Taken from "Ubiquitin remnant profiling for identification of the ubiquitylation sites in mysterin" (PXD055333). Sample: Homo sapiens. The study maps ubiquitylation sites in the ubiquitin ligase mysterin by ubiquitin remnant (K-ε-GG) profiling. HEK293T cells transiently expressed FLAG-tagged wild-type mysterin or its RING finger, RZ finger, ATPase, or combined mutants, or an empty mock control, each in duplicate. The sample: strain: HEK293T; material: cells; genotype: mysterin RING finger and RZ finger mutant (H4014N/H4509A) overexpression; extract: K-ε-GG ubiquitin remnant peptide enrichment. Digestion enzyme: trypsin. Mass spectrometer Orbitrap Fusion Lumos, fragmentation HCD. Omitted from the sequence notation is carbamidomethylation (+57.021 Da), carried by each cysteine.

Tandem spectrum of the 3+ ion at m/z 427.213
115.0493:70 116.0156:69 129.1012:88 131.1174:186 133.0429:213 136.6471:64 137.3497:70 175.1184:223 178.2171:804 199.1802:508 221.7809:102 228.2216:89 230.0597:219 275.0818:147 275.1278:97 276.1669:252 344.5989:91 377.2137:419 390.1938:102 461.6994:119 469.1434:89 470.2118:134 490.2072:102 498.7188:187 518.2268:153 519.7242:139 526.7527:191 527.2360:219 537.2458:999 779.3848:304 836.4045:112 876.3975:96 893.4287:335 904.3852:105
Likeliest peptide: ILCNK(+114.04)CTTR
Confidence: 99%
PTMs: a diglycine remnant of ubiquitin on K5 | Protein: Four and a half LIM domains protein 1 (FHL1, Q13642) | Position in protein: 87-95 | Taxon: Homo sapiens | Measured neutral mass: 1278.617 Da
Fragment assignments:
- 537.2458: y4+
- 199.1802: a2+
- 377.2137: y3+
- 893.4287: y6+
- 779.3848: y5+
- 276.1669: y2+
- 175.1184: y1+
- 527.2360: y7++
- 133.0429: imm. C(cam)
- 518.2268: y7-H2O++
- 275.0818: internal CN
- 390.1938: y5++
- 876.3975: y6-NH3+